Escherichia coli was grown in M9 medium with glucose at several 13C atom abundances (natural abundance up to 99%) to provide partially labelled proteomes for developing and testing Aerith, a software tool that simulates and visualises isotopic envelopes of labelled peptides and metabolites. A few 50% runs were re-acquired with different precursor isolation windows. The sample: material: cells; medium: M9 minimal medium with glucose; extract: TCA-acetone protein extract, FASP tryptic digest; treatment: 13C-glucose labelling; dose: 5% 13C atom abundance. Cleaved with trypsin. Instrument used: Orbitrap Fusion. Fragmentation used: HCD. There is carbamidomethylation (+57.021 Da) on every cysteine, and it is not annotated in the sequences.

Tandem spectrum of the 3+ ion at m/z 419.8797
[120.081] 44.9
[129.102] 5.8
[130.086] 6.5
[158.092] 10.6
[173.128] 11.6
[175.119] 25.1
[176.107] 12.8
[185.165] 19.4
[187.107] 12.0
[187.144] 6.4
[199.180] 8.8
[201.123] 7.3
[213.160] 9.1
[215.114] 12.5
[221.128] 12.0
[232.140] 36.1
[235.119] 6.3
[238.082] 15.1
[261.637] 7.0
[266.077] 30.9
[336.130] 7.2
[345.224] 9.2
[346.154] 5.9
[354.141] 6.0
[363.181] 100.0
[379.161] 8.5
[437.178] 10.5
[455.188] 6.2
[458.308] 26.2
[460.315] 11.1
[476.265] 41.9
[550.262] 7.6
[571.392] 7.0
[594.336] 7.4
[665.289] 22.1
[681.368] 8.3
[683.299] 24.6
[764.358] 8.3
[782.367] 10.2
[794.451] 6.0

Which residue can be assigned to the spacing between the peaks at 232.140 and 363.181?
Spacing 131.041 -> methionine (M), residue mass 131.040.

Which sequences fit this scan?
{"ESHTIDVLMGR": "99%"}

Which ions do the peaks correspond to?
y1 (175.119), y2 (232.140), y3 (363.181), y4 (476.265), b3 (354.141), b4 (455.188), b6 (683.299), b7 (782.367), y1-NH3 (158.092), y2-NH3 (215.114), y3-NH3 (346.154), b3-H2O (336.130), b4-H2O (437.178), b5-H2O (550.262), b6-H2O (665.289), b7-H2O (764.358), int. VL-CO (185.165), int. VL (213.160)

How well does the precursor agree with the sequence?
Referenced to the computed m/z of 419.8801, the error is -0.8 ppm.

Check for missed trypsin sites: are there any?
No site was missed.